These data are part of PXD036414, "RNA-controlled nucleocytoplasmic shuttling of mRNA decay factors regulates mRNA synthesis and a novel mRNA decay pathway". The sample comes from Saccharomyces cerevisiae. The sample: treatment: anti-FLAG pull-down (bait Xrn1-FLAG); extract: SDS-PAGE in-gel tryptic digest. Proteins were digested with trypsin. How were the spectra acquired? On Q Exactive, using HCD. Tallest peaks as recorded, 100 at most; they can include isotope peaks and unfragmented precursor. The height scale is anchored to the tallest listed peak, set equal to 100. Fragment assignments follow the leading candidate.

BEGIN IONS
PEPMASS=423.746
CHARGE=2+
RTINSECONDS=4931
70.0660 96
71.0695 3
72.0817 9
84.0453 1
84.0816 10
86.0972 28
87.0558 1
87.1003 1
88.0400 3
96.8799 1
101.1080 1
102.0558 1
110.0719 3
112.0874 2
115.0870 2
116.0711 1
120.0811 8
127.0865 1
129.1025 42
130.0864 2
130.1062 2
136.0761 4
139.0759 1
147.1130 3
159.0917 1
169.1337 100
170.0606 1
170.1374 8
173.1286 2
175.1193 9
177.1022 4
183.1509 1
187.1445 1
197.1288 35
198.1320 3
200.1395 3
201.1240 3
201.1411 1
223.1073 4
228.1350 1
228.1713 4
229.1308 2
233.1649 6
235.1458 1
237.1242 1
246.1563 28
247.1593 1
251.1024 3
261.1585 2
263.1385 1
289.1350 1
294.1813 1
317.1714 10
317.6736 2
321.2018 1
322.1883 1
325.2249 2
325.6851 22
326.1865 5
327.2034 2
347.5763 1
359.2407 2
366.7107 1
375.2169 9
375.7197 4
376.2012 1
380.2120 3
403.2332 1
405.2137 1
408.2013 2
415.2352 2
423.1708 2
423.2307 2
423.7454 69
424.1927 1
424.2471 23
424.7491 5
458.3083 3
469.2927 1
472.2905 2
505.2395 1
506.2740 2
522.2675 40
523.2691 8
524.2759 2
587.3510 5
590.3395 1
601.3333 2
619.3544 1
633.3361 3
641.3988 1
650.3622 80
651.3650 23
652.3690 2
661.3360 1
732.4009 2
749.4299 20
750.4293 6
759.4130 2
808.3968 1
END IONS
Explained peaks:
y1 175.1193
y2 246.1563
y4 522.2675
y5 650.3622
y5^2+ 325.6851
y6 749.4299
y6^2+ 375.2169
b2 197.1288
b3 325.2249
b4 472.2905
b5 601.3333
y2-NH3 229.1308
y4-NH3 505.2395
y5-NH3 633.3361
y5-NH3^2+ 317.1714
y6-NH3 732.4009
b4-NH3^2+ 228.1350
a2 169.1337
parent-NH3^2+ 415.2352
parent^2+ 423.7454
int VK 228.1713
int KFE 405.2137
imm. P 70.0660
imm. V 72.0817
imm. E-H2O 84.0453
imm. K-NH3 84.0816
imm. K 101.1080
imm. E 102.0558
imm. R-NH3 112.0874
imm. F 120.0811
imm. P isotope 71.0695
a2 isotope 170.1374
b2 isotope 198.1320
y2 isotope 247.1593
y5-NH3^2+ isotope 317.6736
y5^2+ isotope 326.1865
y6^2+ isotope 375.7197
parent^2+ isotope 424.2471
parent^2+ 2nd isotope 424.7491
y4 isotope 523.2691
y4 2nd isotope 524.2759
y5 isotope 651.3650
y5 2nd isotope 652.3690
y6 isotope 750.4293
Rank 1: PVKFEAR [0.99]
Intensity explained: 80%
From protein: 5'-3' exoribonuclease 1 (XRN1, P22147)
Species: Saccharomyces cerevisiae
Neutral mass: 845.477 Da
Termini: one end was not made by the enzyme